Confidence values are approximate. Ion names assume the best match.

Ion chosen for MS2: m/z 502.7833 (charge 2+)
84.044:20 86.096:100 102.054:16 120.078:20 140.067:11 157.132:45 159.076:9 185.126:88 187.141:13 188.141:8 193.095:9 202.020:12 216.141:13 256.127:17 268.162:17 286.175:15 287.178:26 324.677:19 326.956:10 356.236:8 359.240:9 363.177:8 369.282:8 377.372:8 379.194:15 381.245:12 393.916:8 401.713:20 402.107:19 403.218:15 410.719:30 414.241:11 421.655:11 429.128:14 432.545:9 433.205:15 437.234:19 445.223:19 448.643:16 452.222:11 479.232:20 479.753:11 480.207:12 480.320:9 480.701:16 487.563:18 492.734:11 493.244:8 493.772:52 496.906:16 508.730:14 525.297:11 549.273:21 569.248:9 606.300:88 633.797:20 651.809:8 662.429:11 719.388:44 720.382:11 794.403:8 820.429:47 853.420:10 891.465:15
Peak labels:
363.177,y3
549.273,y5
606.300,y6
719.388,y7
820.429,y8
410.719,y8^2+
891.465,y9
185.126,b2
286.175,b3
445.223,y4-NH3
401.713,y8-H2O^2+
437.234,y9-H2O^2+
268.162,b3-H2O
381.245,b4-H2O
525.297,b6-H2O
157.132,a2
493.772,parent-H2O^2+
86.096,Imm-L/I
Proposed sequence: IATLGSVGMR
Match confidence: very high
Not ruled out: none found
Mods: none; Calculated monoisotopic mass: 1003.5485 Da; Error: +3.6 ppm; Share of listed intensity explained: 52%; Organism: Haloferax mediterranei; Measured neutral mass: 1003.552 Da; Cleavage: one end was not made by the enzyme

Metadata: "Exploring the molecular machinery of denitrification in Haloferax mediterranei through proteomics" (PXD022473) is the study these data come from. Organism: Haloferax mediterranei ATCC 33500. Recorded for this sample: strain: R-4 (ATCC 33500); material: membrane fraction (detergent micelles); genotype: wild type; treatment: anaerobic with 50 mM nitrate (denitrifying); time: 6 days anaerobic incubation; medium: 20% salt water with 0.5% yeast extract; extract: Triton X-100 solubilised membrane proteins; method: reversed-phase peptide LC, positive ESI QTOF, Auto MS/MS. The proteins underwent trypsin digestion. Peptides were fragmented with CID.